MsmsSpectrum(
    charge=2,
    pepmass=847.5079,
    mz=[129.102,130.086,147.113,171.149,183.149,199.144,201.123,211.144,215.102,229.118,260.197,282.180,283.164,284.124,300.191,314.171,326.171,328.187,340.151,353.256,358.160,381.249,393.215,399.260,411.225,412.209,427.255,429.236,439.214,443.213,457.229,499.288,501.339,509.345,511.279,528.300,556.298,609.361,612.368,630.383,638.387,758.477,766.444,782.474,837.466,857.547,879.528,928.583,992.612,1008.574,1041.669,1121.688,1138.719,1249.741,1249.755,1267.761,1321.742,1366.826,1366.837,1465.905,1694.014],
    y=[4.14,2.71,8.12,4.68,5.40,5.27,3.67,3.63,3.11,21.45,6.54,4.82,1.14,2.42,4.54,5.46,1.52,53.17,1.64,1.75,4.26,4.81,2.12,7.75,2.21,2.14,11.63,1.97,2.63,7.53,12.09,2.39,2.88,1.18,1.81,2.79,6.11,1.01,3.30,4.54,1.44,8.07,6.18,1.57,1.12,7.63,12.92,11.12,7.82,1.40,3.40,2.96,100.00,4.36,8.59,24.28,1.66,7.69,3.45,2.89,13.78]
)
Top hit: LDVVEPLAVKEQIIK - 99%
Chemical formula: C78H136N18O23 | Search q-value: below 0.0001 | Organism: Nitrososphaera viennensis | Neutral mass: 1693.001 Da
Peaks accounted for: 147.113 y1; 260.197 y2; 501.339 y4; 630.383 y5; 758.477 y6; 857.547 y7; 928.583 y8; 1041.669 y9; 1138.719 y10; 1267.761 y11; 1366.826 y12; 1465.905 y13; 229.118 b2; 328.187 b3; 427.255 b4; 556.298 b5; 837.466 b8; 1321.742 b12; 129.102 y1-H2O; 130.086 y1-NH3; 612.368 y5-H2O; 1121.688 y10-NH3; 1249.755 y11-H2O; 201.123 a2; 300.191 a3; 399.260 a4; 528.300 a5; 1694.014 precursor; 171.149 internal VV-CO; 183.149 internal PL-CO; 199.144 internal VV; 211.144 internal PL; 215.102 internal DV; 282.180 internal PLA; 314.171 internal DVV; 326.171 internal VEP; 381.249 internal PLAV; 411.225 internal EPLA; 443.213 internal DVVE; 499.288 internal KEQI; 509.345 internal PLAVK; 638.387 internal PLAVKE

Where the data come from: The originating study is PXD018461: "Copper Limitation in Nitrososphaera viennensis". organism=Nitrososphaera viennensis EN76. Sample conditions: strain: EN76; material: cells; treatment: copper limitation (TETA chelator); time: 13 days; extract: TRIzol protein extract. Protease: trypsin. Analysis was carried out on Q Exactive Plus. Note that fragments of known charge are reported as if singly charged.